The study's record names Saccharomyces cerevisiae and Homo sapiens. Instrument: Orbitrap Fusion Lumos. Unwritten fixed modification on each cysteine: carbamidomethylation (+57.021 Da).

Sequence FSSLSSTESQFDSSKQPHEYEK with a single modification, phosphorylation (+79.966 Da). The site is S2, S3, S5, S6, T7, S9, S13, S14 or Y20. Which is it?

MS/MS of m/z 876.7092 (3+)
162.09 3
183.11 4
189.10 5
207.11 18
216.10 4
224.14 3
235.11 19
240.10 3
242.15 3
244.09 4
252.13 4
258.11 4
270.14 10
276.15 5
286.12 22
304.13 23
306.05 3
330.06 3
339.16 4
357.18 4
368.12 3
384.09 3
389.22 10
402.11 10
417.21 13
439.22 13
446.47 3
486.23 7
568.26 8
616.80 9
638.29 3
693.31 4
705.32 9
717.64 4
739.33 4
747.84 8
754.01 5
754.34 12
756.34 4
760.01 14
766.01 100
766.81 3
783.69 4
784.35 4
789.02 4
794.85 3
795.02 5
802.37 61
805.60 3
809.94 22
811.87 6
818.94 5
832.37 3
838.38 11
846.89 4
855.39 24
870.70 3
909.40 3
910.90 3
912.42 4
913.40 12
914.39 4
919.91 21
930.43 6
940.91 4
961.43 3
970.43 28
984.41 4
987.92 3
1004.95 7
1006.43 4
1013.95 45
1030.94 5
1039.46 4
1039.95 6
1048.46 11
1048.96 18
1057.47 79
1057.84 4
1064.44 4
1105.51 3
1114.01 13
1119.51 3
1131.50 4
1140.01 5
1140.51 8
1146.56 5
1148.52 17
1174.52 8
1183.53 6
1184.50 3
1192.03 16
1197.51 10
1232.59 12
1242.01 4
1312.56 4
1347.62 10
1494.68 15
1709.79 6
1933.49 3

S3, not S2, is consistent with b2 at 235.11 and y20^2 at 1197.51. Evidence: b3 at 402.11, y18^2 at 1057.47 and y19^2 at 1114.01. Fits S3. Does not fit S5. Agreement with y17^2 at 1013.95, y18^2 at 1057.47 and y19^2 at 1114.01 is found for S3 but not for S6. Site assignment: S3 (FSS(ph)LSSTESQFDSSKQPHEYEK).

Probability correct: 99%
Assigned peaks: 207.11 (a2), 216.10 (int. SQ), 235.11 (b2), 276.15 (y2), 304.13 (b3-H3PO4), 368.12 (int. SS(ph)L), 384.09 (b3-H2O), 402.11 (b3), 417.21 (b4-H3PO4), 439.22 (y3), 568.26 (y4), 616.80 (y10^2), 705.32 (y5), 739.33 (y12-NH3^2), 747.84 (y12^2), 784.35 (y6-H2O), 802.37 (y6), 811.87 (y13^2), 855.39 (y14^2), 870.70 (prec-H2O^3), 910.90 (y15-H2O^2), 912.42 (y7-H2O), 913.40 (y7-NH3), 914.39 (y7-NH3 M+1), 919.91 (y15^2), 930.43 (y7), 961.43 (y16-H2O^2), 970.43 (y16^2), 1004.95 (y17-H2O^2), 1013.95 (y17^2), 1048.46 (y18-H2O^2), 1048.96 (y18-NH3^2), 1057.47 (y18^2), 1114.01 (y19^2), 1148.52 (y20-H3PO4^2), 1183.53 (b11-H3PO4), 1192.03 (y21-H3PO4^2), 1197.51 (y20^2), 1232.59 (y10), 1347.62 (y11), 1494.68 (y12)